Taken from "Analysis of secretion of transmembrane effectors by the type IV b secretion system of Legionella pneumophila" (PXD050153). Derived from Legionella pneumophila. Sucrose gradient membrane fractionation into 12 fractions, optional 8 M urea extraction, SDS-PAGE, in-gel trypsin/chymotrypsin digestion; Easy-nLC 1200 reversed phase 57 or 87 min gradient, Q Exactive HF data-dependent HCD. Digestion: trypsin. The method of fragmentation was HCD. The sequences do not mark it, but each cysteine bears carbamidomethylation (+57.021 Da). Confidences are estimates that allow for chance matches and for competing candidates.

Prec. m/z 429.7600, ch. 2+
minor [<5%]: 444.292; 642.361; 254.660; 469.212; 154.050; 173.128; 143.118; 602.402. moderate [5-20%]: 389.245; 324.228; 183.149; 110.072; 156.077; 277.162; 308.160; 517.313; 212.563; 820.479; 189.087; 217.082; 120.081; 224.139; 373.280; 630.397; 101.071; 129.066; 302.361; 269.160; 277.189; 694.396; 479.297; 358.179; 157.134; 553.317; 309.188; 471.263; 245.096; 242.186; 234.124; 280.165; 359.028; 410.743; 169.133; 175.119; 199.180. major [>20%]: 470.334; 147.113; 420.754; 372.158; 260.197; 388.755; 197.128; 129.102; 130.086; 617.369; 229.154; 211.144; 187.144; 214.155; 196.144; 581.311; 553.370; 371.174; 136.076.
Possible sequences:
* QIM(ox)PLLK, 99%
Theoretical neutral mass: 857.5045 Da
Precursor mass error: +1.1 ppm
Share of listed intensity explained: 58%
Backbone bonds with an ion: 5 of 6
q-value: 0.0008
Labelled peaks:
101.071 → a1+
129.102 → y1-H2O+
130.086 → y1-NH3+
147.113 → y1+
183.149 → int(PL-CO)
211.144 → int(PL)
214.155 → a2+
224.139 → b2-H2O+
242.186 → y2-H2O+
245.096 → int(M(ox)P)
260.197 → y2+
277.189 → y5-CH4SO++
309.188 → y5++
324.228 → int(PLL)
358.179 → int(IM(ox)P)
371.174 → b3-H2O+
372.158 → b3-NH3+
373.280 → y3+
420.754 → p-H2O++
469.212 → b4-NH3+
470.334 → y4+
471.263 → int(IM(ox)PL)
553.370 → y5-CH4SO+
581.311 → b5-H2O+
617.369 → y5+
694.396 → b6-H2O+